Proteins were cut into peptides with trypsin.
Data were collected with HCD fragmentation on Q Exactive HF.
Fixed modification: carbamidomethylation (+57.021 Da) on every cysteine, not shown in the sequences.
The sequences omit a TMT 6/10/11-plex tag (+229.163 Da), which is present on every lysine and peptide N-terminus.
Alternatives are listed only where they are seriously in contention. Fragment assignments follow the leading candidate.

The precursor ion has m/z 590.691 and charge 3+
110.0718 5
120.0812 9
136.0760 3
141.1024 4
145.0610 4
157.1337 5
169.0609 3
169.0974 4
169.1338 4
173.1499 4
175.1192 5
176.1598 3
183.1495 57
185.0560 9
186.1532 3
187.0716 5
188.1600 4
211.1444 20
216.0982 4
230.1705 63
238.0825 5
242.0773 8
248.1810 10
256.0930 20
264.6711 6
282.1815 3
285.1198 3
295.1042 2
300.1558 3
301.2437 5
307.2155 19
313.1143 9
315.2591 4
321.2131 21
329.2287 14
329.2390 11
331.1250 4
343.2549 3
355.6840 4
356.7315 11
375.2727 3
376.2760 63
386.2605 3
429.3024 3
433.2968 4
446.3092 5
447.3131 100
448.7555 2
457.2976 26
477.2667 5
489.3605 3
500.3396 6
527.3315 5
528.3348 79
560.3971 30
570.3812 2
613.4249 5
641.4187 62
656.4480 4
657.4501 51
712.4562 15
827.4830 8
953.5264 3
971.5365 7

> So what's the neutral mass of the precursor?
From (m/z − 1.00728) × 3 we get 1769.051 Da.

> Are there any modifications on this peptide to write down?
No, nothing to report.

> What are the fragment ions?
y1 +K = 376.2760 | y2 +A = 447.3131 | y3 +L = 560.3971 | y4 +P = 657.4501 | y4^2 = 329.2287 | b1 +V = 329.2390 | b2 +Q = 457.2976 | b3 +A = 528.3348 | b4 +I = 641.4187 | b5 +A = 712.4562 | b6 +D = 827.4830 | b8 +SG = 971.5365 | b8-H2O = 953.5264 | a1 = 301.2437 | a2 = 429.3024 | a3 = 500.3396 | a4 = 613.4249 | int(AP-CO) = 141.1024 | int(SG) = 145.0610 | int(AP) = 169.0974 | int(PL-CO) = 183.1495 | int(AD) = 187.0716 | int(PL) = 211.1444 | int(SGA) = 216.0982 | int(APL) = 282.1815 | int(IAD) = 300.1558 | int(ADSG) = 331.1250 | tag ion = 230.1705

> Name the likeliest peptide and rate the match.
VQAIADSGAAPLAK, probability 99%

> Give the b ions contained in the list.
b1, b2, b3, b4, b5, b6 and b8.

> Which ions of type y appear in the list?
y1, y2, y3 and y4.

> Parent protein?
Uncharacterized protein (EHUX00137_LOCUS47539, A0A7S3X6V9), residues 112 to 125 (other genes whose proteins hold it: 1).

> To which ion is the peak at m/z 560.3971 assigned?
The signal at m/z 560.3971 is annotated y3: the last 3 residues (LAK), charge 1+.